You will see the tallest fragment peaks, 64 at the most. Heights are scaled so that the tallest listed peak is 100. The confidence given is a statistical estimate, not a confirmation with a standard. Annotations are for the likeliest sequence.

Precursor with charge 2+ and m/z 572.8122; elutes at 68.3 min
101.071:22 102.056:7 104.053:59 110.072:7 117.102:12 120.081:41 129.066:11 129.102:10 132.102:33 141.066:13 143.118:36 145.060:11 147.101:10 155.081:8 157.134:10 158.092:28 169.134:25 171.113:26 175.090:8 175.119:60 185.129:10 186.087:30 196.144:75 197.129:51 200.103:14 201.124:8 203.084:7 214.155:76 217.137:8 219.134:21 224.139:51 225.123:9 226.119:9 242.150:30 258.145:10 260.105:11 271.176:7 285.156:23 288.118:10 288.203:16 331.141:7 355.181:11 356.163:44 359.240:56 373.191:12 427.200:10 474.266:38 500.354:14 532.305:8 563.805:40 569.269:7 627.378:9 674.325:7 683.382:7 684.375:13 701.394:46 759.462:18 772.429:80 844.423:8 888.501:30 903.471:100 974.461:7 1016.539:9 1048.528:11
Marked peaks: 175.119 [y1+ +R], 288.203 [y2+ +I], 359.240 [y3+ +A], 474.266 [y4+ +D], 701.394 [y6+ +QV], 772.429 [y7+ +A], 903.471 [y8+ +M], 242.150 [b2+ +QL], 373.191 [b3+ +M], 158.092 [y1-NH3+], 271.176 [y2-NH3+], 683.382 [y6-H2O+], 224.139 [b2-H2O+], 225.123 [b2-NH3+], 355.181 [b3-H2O+], 356.163 [b3-NH3+], 427.200 [b4-NH3+], 101.071 [a1+], 214.155 [a2+], 563.805 [precursor-H2O++], 157.134 [int(AI-CO)], 175.090 [int(MA-CO)], 185.129 [int(AI)], 200.103 [int(AQ)], 203.084 [int(MA)], 331.141 [int(MAQ)], 104.053 [Imm-M]
Rank 1: QLMAQVDAIR - almost certain, 99%
PTMs: none
Chemical formula: C48H85N15O15S
Calculated monoisotopic mass: 1143.6070 Da
Precursor error: +2.5 ppm
Explained intensity: 57%
Backbone bonds with an ion: 7 of 9
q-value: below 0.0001
Species: Chlamydomonas reinhardtii

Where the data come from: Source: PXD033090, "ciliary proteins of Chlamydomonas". Sample source (organism): Chlamydomonas reinhardtii. Recorded for this sample: strain: 21gr (CC-1690, mt+); genotype: wild type; material: cilia. The protein sample was treated with trypsin for digestion. Precursors were fragmented using HCD; instrument: Q Exactive HF.